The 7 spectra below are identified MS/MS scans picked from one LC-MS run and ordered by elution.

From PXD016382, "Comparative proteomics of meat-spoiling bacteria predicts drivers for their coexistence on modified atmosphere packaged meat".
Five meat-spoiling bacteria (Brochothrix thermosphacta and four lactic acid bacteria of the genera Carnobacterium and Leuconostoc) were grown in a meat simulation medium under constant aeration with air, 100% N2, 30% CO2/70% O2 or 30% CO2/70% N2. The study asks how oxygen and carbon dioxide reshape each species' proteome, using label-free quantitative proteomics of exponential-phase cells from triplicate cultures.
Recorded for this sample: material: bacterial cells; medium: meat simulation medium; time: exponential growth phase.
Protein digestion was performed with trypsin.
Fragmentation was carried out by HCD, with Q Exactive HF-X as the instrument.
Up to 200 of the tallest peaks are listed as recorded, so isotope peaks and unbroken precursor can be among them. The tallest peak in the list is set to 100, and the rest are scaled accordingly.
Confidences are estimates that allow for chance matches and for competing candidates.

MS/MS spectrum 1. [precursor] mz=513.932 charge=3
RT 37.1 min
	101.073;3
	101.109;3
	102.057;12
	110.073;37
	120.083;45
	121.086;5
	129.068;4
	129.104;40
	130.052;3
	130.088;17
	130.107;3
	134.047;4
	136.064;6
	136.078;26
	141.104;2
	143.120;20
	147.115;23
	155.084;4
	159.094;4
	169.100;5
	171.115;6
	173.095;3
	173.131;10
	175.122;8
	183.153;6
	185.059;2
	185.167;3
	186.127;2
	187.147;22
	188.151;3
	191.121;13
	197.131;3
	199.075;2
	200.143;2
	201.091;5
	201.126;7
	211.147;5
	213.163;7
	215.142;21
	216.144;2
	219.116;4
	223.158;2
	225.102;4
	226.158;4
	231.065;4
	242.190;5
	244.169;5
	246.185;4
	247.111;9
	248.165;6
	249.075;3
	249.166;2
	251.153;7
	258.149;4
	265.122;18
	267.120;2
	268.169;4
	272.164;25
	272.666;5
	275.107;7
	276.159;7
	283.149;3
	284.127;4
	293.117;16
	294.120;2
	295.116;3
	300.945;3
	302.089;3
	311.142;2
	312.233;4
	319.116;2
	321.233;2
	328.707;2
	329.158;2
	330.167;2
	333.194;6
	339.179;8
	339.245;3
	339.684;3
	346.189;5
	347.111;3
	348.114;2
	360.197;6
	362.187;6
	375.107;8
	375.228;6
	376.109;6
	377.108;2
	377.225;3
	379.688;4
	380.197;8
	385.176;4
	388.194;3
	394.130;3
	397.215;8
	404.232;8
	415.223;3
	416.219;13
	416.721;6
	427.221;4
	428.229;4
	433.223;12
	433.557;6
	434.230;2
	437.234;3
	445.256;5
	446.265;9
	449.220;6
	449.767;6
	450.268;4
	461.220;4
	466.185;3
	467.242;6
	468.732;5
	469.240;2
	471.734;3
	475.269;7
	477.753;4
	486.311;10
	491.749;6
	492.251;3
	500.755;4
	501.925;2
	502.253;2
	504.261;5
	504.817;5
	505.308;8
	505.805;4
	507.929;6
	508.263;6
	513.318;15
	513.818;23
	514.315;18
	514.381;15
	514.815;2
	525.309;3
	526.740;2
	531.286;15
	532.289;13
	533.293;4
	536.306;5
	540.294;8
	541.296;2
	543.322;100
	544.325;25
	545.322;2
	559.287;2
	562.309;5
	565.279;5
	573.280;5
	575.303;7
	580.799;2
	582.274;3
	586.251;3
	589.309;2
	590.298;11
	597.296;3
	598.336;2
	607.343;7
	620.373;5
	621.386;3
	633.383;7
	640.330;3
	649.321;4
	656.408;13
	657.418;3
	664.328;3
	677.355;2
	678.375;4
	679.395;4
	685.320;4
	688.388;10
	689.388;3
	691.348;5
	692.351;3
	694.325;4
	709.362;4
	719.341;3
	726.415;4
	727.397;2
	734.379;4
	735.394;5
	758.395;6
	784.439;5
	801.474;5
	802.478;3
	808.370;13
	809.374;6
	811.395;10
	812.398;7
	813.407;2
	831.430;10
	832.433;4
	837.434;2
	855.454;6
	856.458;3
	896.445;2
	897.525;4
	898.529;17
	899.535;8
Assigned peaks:
  147.12 y1
  246.19 y2
  377.23 y3
  540.29 y4
  677.36 y5
  339.18 y5++
  734.38 y6
  831.43 y7
  416.22 y7++
  580.80 y10++
  433.22 y11+++
  380.20 b3
  709.36 b6
  500.76 b9++
  129.10 y1-H2O
  130.09 y1-NH3
  360.20 y3-NH3
  471.73 y8-H2O++
  640.33 y11-H2O++
  362.19 b3-H2O
  449.22 b4-H2O
  562.31 b5-H2O
  691.35 b6-H2O
  491.75 b9-H2O++
  573.28 b10-H2O++
  102.06 a1
  215.14 a2
  507.93 parent-H2O+++
  284.13 EPG internal
  397.22 LEPG internal
  586.25 PGHYM internal
  685.32 PGHYMV internal
  101.11 imm K
  110.07 imm H
  136.08 imm Y
  130.11 y1-H2O isotope
  216.14 a2 isotope
  416.72 y7++ isotope
  433.56 y11+++ isotope
  492.25 b9-H2O++ isotope
  508.26 parent-H2O+++ isotope
  541.30 y4 isotope
  692.35 b6-H2O isotope
  832.43 y7 isotope
Best match: EIHSLEPGHYMVK, almost certain
Bond coverage: 9 of 12
Source protein: asparagine synthase (glutamine-hydrolyzing) (asnB, A0A1D2LRT6)
Stretches of unproven order: E1-I2, S4-E6
Probably mixed in: KPIIAGNWK, 2+, precursor 513.82. Ions: b2 226.16, y2 333.19, b3 339.25, y4 504.26, y5 575.30, y6 688.39, y7 801.47, y8 898.53

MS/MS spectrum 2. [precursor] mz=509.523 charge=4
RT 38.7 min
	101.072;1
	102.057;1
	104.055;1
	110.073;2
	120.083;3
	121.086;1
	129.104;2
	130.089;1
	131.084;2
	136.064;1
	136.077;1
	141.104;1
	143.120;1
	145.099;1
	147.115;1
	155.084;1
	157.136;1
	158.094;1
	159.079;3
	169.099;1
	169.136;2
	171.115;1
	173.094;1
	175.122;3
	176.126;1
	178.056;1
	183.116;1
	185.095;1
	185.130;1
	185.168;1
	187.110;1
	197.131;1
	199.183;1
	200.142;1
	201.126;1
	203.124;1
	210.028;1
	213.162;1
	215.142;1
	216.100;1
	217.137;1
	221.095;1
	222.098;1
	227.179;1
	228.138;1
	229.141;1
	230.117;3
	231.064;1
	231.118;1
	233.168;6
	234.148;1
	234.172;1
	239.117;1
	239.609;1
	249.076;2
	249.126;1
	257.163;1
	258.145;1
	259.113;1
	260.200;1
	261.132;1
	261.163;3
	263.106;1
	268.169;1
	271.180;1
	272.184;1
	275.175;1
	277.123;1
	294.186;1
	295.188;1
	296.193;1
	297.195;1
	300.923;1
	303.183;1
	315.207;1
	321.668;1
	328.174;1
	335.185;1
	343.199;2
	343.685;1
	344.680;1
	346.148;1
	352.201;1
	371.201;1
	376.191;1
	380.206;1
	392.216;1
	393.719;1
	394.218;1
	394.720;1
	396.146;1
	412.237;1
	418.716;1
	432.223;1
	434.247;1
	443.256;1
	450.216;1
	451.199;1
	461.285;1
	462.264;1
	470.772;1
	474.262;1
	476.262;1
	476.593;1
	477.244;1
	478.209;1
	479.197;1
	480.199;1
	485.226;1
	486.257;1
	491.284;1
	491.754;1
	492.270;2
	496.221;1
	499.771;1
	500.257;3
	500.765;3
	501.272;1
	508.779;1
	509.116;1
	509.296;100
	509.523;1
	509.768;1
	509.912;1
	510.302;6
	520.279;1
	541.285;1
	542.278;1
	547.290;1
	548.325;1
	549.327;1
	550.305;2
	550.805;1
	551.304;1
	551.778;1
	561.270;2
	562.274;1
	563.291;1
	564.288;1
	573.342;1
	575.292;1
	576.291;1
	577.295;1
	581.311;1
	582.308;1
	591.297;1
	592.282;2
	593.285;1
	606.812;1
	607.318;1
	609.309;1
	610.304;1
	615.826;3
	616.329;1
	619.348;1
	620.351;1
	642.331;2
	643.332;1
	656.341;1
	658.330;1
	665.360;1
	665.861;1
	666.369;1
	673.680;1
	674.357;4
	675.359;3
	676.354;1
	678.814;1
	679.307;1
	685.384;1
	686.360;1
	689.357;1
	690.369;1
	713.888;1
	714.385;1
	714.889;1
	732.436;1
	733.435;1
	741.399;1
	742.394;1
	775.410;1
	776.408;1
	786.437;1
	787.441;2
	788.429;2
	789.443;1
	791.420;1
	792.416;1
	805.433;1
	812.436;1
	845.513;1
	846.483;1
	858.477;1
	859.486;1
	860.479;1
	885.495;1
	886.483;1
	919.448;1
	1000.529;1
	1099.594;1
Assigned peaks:
  147.12 y1
  548.33 y5
  685.38 y6
  343.20 y6++
  786.44 y7
  393.72 y7++
  885.50 y8
  443.26 y8++
  1000.53 y9
  500.77 y9++
  1099.59 y10
  550.31 y10++
  615.83 y11++
  665.36 y12++
  713.89 y13++
  476.26 y13+++
  496.22 b4
  609.31 b5
  805.43 b7
  129.10 y1-H2O
  130.09 y1-NH3
  434.25 y8-H2O++
  478.21 b4-H2O
  479.20 b4-NH3
  239.61 b4-H2O++
  591.30 b5-H2O
  592.28 b5-NH3
  344.68 b6-H2O++
  919.45 b8-NH3
  101.07 a1
  230.12 a2
  581.31 a5
  509.52 parent++++
  328.17 PVM internal
  346.15 MVD internal
  352.20 THL internal
  102.06 imm E
  104.06 imm M
  110.07 imm H
  394.22 y7++ isotope
  394.72 y7++ 2nd isotope
  476.59 y13+++ isotope
  480.20 b4-NH3 isotope
  501.27 y9++ isotope
  549.33 y5 isotope
  550.81 y10++ isotope
  551.30 y10++ 2nd isotope
  593.29 b5-NH3 isotope
  616.33 y11++ isotope
  665.86 y12++ isotope
  666.37 y12++ 2nd isotope
  714.39 y13++ isotope
  714.89 y13++ 2nd isotope
Best match: QETHLPVMVDVTHSTGRK, almost certain
Bond coverage: 11 of 17
Source protein: 3-deoxy-D-arabino-heptulosonate 7-phosphate synthase chorismate mutase-isozyme 3 (aroX, A0A1D2KA86)
Stretches of unproven order: Q1-H4, S14-R17

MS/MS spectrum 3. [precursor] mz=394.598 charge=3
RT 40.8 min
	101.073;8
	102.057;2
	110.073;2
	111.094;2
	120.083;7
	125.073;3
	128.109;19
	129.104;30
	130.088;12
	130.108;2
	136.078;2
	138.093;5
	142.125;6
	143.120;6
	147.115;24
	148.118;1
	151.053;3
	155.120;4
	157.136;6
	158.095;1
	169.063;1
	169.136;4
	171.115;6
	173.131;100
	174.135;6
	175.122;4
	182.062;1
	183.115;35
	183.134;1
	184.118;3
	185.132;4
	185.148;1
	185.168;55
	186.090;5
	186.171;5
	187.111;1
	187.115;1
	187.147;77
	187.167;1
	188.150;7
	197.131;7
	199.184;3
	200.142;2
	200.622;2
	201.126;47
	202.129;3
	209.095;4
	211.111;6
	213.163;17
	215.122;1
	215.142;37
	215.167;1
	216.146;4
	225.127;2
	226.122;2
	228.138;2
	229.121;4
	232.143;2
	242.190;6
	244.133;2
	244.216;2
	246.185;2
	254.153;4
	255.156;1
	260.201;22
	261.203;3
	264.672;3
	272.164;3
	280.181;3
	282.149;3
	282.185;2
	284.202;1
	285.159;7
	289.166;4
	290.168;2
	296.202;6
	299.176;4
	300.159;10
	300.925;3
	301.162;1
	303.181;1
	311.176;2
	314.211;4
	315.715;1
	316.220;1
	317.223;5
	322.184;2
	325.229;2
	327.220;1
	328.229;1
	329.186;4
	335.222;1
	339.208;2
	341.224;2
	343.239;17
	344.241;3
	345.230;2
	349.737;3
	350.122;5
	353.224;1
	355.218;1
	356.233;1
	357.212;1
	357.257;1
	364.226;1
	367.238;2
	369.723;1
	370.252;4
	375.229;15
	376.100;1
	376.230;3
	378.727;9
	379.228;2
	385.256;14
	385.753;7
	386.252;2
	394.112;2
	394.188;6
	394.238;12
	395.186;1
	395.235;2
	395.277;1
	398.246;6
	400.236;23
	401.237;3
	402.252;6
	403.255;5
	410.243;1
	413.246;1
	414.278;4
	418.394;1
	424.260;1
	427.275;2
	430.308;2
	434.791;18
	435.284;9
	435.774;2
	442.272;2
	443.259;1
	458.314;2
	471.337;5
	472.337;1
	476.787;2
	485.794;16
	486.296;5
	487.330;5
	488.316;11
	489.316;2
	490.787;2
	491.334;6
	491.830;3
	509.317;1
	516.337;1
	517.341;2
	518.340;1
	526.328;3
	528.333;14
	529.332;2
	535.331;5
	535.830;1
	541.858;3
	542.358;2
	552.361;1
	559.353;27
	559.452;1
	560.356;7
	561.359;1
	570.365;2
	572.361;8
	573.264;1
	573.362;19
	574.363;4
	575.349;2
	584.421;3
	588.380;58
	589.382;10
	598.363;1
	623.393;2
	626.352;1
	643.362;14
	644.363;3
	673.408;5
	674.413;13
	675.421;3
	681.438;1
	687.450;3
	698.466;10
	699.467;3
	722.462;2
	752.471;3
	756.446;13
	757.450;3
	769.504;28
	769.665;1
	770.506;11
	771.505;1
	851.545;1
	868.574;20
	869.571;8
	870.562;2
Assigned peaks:
  147.12 y1
  246.19 y2
  343.24 y3
  471.34 y4
  584.42 y5
  698.47 y6
  349.74 y6++
  769.50 y7
  385.26 y7++
  868.57 y8
  434.79 y8++
  491.33 y9++
  541.86 y10++
  201.13 b2
  314.21 b3
  598.36 b6
  129.10 y1-H2O
  130.09 y1-NH3
  325.23 y3-H2O
  284.20 y5-NH3++
  681.44 y6-NH3
  341.22 y6-NH3++
  752.47 y7-NH3
  851.55 y8-NH3
  183.12 b2-H2O
  296.20 b3-H2O
  173.13 a2
  285.16 VAN internal
  299.18 ANL internal
  356.23 NLK internal
  398.25 IVAN internal
  427.28 ANLK internal
  130.11 y1-H2O isotope
  148.12 y1 isotope
  174.14 a2 isotope
  184.12 b2-H2O isotope
  202.13 b2 isotope
  344.24 y3 isotope
  472.34 y4 isotope
  542.36 y10++ isotope
  699.47 y6 isotope
  770.51 y7 isotope
  771.51 y7 2nd isotope
  869.57 y8 isotope
Best match: VTIVANLKPVK, almost certain
Bond coverage: 10 of 10
Source protein: Methionine--tRNA ligase (metS, A0A1D2KGM5)
Stretches of unproven order: none
Probably mixed in: ITGLLGGR, 2+, precursor 393.75. Ions: y1 175.12, b2 215.14, y2 232.14, b3 272.16, y3 289.17, y4 402.25, y6 572.36, y7 673.41

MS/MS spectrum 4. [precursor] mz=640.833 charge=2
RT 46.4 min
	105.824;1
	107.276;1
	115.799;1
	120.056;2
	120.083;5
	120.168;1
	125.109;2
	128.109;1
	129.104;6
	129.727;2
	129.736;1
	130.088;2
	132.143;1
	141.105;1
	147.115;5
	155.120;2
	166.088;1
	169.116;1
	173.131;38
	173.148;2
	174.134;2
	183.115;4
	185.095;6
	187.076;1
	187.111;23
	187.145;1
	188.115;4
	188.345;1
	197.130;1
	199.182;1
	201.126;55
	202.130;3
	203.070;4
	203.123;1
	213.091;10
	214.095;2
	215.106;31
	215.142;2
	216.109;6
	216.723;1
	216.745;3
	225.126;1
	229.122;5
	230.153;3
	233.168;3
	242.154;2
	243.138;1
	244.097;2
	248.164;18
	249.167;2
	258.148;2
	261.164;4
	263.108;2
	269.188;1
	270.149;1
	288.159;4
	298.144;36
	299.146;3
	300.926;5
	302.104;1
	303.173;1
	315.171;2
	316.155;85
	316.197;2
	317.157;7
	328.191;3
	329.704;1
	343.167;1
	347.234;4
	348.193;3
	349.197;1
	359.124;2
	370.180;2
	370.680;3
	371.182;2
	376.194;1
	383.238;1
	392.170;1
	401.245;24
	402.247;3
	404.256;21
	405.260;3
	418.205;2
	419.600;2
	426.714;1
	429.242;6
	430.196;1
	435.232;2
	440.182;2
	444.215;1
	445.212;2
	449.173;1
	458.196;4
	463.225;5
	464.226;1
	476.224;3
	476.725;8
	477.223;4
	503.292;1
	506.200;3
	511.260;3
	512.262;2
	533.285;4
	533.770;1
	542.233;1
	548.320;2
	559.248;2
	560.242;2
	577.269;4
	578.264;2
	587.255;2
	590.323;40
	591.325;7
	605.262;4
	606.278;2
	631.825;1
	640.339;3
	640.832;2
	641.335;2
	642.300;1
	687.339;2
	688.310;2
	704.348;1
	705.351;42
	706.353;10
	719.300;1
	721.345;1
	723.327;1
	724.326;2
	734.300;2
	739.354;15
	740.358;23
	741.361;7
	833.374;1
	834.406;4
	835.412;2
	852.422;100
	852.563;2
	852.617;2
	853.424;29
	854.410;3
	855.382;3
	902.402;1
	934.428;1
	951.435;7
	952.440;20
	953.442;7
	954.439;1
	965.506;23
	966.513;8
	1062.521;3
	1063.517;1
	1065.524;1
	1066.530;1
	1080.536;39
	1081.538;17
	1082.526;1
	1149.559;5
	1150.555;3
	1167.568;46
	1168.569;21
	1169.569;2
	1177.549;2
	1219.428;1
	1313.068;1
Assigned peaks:
  147.12 y1
  248.16 y2
  347.23 y3
  404.26 y4
  590.32 y6
  705.35 y7
  852.42 y8
  426.71 y8++
  965.51 y9
  1080.54 y10
  1167.57 y11
  201.13 b2
  316.16 b3
  429.24 b4
  934.43 b9
  129.10 y1-H2O
  130.09 y1-NH3
  230.15 y2-H2O
  687.34 y7-H2O
  834.41 y8-H2O
  418.21 y8-NH3++
  1062.52 y10-H2O
  1149.56 y11-H2O
  183.12 b2-H2O
  298.14 b3-H2O
  173.13 a2
  288.16 a3
  401.25 a4
  631.83 parent-H2O++
  640.83 parent++
  187.08 GE internal
  203.07 SD internal
  229.12 DI internal
  233.17 IF-CO internal
  244.10 GEG internal
  258.15 GVT internal
  261.16 IF internal
  263.11 FD internal
  302.10 DGE internal
  343.17 GEGV internal
  359.12 DGEG internal
  376.19 DIF internal
  449.17 FDGE internal
  463.23 SDIF internal
  120.08 imm F
  174.13 a2 isotope
  202.13 b2 isotope
  249.17 y2 isotope
  299.15 b3-H2O isotope
  317.16 b3 isotope
  402.25 a4 isotope
  405.26 y4 isotope
  464.23 SDIF internal isotope
  591.33 y6 isotope
  641.34 parent++ isotope
  706.35 y7 isotope
  835.41 y8-H2O isotope
  853.42 y8 isotope
  966.51 y9 isotope
  1063.52 y10-H2O isotope
  1081.54 y10 isotope
  1150.56 y11-H2O isotope
  1168.57 y11 isotope
  1169.57 y11 2nd isotope
Best match: ISDIFDGEGVTK, almost certain
Bond coverage: 10 of 11
Source protein: Phosphopentomutase (deoB, A0A1D2KBN2)
Stretches of unproven order: G7-E8

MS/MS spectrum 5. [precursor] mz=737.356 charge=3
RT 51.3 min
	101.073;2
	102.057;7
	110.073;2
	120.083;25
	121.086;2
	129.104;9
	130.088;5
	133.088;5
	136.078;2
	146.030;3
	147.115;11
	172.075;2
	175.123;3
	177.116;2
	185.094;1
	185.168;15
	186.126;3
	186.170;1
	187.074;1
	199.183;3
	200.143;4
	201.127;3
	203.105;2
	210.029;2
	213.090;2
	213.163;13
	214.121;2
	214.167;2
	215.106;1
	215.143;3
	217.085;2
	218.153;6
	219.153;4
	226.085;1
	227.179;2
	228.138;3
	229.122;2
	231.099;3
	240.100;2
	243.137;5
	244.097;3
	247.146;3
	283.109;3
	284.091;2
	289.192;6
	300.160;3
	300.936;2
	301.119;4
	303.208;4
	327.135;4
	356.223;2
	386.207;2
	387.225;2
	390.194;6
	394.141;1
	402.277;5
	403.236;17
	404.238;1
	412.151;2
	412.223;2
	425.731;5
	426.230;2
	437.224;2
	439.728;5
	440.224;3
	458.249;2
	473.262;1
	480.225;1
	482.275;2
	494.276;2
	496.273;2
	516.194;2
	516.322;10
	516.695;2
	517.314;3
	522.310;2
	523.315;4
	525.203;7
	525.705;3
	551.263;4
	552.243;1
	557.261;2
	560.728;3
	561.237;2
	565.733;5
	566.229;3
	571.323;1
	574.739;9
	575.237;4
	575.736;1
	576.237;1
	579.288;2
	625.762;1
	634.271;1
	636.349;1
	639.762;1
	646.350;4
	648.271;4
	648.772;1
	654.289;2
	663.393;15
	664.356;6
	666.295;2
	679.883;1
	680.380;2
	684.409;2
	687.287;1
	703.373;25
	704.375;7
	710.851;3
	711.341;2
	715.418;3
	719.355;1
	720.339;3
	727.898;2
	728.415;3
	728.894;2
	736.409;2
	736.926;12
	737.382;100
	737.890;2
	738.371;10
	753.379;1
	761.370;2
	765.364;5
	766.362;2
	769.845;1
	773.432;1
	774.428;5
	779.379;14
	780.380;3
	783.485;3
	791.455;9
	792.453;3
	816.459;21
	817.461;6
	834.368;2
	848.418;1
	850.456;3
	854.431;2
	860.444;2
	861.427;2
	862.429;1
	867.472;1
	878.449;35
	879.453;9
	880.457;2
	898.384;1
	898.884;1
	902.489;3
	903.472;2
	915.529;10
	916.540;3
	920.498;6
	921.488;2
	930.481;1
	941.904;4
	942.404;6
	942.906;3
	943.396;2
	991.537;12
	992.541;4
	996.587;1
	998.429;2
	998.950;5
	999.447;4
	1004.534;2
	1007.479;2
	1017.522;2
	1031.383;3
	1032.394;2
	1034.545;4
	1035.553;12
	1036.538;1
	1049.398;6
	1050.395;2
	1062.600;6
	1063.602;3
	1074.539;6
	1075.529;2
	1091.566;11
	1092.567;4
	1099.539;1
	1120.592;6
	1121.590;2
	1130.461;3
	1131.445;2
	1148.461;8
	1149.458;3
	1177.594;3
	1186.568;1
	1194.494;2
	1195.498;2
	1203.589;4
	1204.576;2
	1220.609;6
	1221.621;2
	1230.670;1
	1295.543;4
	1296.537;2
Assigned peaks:
  147.12 y1
  303.21 y3
  402.28 y4
  646.35 y6
  703.37 y7
  816.46 y8
  915.53 y9
  1062.60 y10
  1049.40 b8
  525.20 b8++
  1148.46 b9
  574.74 b9++
  1295.54 b10
  648.27 b10++
  129.10 y1-H2O
  130.09 y1-NH3
  1031.38 b8-H2O
  516.19 b8-H2O++
  1130.46 b9-H2O
  1131.45 b9-NH3
  565.73 b9-H2O++
  639.76 b10-NH3++
  102.06 a1
  231.10 a2
  120.08 imm F
  121.09 imm F isotope
  516.70 b8-H2O++ isotope
  525.71 b8++ isotope
  575.24 b9++ isotope
  575.74 b9++ 2nd isotope
  576.24 b9++ 3rd isotope
  648.77 b10++ isotope
  704.38 y7 isotope
  817.46 y8 isotope
  916.54 y9 isotope
  1032.39 b8-H2O isotope
  1050.40 b8 isotope
  1063.60 y10 isotope
  1149.46 b9 isotope
  1296.54 b10 isotope
Best match: EEM[+15.9949]ERDENVFVLGEDVGVK, almost certain
Bond coverage: 9 of 18
Source protein: Alpha-ketoacid dehydrogenase subunit beta (CNY62_01965, A0A1D2K762)
Stretches of unproven order: E1-N8, E14-D15, G17-V18
Probably mixed in: LGEHNIDVLEGNEQFINAAK, 3+, precursor 737.72. Ions: y2 218.15, y3 289.19, b3 300.16, y4 403.24, b4 437.22, y5 516.32, b5 551.26, y6 663.39, b6 664.36, b7 779.38, y7 791.46, b8 878.45, y8 920.50, b9 991.54, y9 1034.55, y10 1091.57, y11 1220.61

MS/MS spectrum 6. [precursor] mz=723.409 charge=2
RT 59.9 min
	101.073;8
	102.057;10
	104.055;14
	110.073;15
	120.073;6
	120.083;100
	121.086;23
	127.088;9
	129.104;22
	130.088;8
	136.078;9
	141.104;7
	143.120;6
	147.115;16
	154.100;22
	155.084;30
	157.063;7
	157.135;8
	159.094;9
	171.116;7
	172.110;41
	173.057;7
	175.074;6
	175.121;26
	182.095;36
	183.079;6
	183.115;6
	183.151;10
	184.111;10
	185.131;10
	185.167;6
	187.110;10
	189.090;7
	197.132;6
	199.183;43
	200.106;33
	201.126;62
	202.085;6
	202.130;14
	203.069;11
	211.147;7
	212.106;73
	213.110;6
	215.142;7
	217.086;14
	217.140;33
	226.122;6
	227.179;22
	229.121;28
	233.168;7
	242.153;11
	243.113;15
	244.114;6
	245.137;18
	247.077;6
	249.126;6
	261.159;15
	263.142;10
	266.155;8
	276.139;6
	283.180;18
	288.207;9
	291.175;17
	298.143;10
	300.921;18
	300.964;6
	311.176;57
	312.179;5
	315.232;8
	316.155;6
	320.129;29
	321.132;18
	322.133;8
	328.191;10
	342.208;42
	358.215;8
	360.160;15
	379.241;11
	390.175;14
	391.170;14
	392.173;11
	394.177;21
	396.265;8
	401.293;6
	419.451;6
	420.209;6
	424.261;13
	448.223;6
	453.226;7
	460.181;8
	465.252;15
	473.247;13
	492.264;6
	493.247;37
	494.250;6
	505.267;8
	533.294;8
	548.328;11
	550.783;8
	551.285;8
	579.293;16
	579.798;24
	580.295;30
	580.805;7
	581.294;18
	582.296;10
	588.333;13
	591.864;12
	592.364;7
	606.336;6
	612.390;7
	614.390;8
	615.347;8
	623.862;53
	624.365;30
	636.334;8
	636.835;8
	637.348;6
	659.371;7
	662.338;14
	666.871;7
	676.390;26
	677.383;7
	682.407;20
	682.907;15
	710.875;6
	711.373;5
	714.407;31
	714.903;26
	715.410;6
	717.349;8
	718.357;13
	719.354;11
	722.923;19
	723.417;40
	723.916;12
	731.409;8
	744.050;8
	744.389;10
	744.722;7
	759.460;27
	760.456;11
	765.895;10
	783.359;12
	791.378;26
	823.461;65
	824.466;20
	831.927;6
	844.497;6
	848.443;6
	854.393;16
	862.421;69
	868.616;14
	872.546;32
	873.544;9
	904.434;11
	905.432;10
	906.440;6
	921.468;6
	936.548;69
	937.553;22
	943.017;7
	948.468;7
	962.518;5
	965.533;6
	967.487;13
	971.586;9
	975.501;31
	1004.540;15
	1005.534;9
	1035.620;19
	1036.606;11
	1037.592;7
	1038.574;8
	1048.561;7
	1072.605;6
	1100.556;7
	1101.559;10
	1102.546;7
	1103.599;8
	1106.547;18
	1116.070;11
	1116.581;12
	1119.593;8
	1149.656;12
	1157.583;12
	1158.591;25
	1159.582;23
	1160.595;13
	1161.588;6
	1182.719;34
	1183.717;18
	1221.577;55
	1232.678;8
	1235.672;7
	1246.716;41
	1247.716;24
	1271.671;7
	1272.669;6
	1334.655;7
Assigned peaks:
  175.12 y1
  288.21 y2
  401.29 y3
  548.33 y4
  676.39 y5
  823.46 y6
  936.55 y7
  1035.62 y8
  1149.66 y9
  1246.72 y10
  623.86 y10++
  200.11 b2
  612.39 y5-CH4SO
  759.46 y6-CH4SO
  872.55 y7-CH4SO
  1182.72 y10-CH4SO
  591.86 y10-CH4SO++
  615.35 y10-NH3++
  182.10 b2-H2O
  183.08 b2-NH3
  394.18 b4-NH3
  492.26 b5-H2O
  493.25 b5-NH3
  606.34 b6-NH3
  101.07 a1
  172.11 a2
  714.41 parent-H2O++
  311.18 PNV internal
  424.26 PNVL internal
  104.06 imm M
  120.08 imm F
  121.09 imm F isotope
  312.18 PNV internal isotope
  494.25 b5-NH3 isotope
  592.36 y10-CH4SO++ isotope
  624.37 y10++ isotope
  714.90 parent-H2O++ isotope
  715.41 parent-H2O++ 2nd isotope
  760.46 y6-CH4SO isotope
  824.47 y6 isotope
  873.54 y7-CH4SO isotope
  937.55 y7 isotope
  1183.72 y10-CH4SO isotope
  1247.72 y10 isotope
Best match: QAPNVLFQM[+15.9949]LLR, almost certain
Bond coverage: 10 of 11
Stretches of unproven order: Q1-A2
Probably mixed in: ILDMLAEELNMR, 2+, precursor 724.38. Ions: b2 227.18, b3 342.21, y3 420.21, b4 473.25, y4 533.29, y5 662.34, y6 791.38, y7 862.42, y8 975.50, y9 1106.55, y10 1221.58, y11 1334.66

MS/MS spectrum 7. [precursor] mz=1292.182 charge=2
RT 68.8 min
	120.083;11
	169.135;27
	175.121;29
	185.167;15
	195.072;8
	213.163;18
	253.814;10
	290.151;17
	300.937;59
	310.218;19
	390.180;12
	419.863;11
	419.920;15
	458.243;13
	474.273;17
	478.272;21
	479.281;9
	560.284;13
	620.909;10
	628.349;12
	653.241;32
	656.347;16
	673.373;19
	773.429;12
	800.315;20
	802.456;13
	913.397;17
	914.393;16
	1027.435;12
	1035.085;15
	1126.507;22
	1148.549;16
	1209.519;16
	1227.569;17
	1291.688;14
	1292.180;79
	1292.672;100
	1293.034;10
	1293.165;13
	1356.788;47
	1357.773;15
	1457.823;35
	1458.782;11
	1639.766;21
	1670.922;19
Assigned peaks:
  175.12 y1
  1356.79 y13
  1457.82 y14
  1670.92 y16
  653.24 b6
  800.32 b7
  913.40 b8
  1027.44 b9
  1126.51 b10
  1227.57 b11
  1209.52 b11-H2O
  474.27 FLNV internal
  120.08 imm F
  914.39 b8 isotope
Best match: [-17.0265]-QSDMAHFLNVTPGAMTNIATIIVR, highly likely
Bond coverage: 7 of 23
Source protein: MarR family transcriptional regulator (BTBSAS_100013, A0A1D2L726)
Stretches of unproven order: Q1-H6, P12-V23